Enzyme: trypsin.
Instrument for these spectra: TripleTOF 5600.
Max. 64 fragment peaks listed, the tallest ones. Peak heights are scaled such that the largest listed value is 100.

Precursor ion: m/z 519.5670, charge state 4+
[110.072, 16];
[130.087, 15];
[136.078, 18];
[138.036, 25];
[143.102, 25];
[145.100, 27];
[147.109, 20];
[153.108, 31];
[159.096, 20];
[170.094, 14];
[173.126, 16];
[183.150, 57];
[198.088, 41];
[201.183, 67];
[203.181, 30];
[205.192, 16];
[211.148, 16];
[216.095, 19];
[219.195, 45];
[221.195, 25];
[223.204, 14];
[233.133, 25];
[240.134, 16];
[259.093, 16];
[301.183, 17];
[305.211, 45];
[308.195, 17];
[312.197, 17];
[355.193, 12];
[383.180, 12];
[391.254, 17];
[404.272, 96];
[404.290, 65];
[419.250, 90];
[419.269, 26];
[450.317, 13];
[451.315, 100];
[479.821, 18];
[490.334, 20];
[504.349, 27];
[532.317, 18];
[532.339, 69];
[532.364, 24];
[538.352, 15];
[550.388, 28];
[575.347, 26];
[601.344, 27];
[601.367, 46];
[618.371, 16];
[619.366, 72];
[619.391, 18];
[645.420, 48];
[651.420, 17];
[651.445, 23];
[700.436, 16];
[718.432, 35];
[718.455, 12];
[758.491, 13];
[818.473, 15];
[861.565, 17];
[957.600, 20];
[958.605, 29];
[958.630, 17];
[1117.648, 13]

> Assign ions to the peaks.
y1 +K[iTRAQ8plex] at 451.32; y2 +V at 550.39; y3 +T at 651.45; y5 +PL at 861.57; y6 +P at 958.63; y6^2 at 479.82; b1 +[iTRAQ8plex]-V at 404.29; b3 +NT at 619.37; b4 +V at 718.43; b9 at 1117.65; b3-H2O at 601.37; b4-H2O at 700.44; b7-H2O at 957.60; a2 at 490.33; internal GSA-H2O at 198.09; internal GSA at 216.10; internal AAP at 240.13; internal PPL at 308.20; internal PLT at 312.20; whole tag at 305.21

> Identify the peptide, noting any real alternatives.
[iTRAQ8plex]-VNTVLGSAAPPLTVK[iTRAQ8plex] (firm, 99%)

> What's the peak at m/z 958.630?
m/z 958.630 is labelled y6, which refers to the last 6 residues (PPLTVK), charge 1+.

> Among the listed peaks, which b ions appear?
b1, b3, b4 and b9.

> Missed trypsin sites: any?
None.

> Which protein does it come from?
Dolichyl-diphosphooligosaccharide--protein glycosyltransferase subunit 2 (Ahy_A06g027778, A0A445CPR3), residues 351 to 365; it is shared, with other genes numbering 1.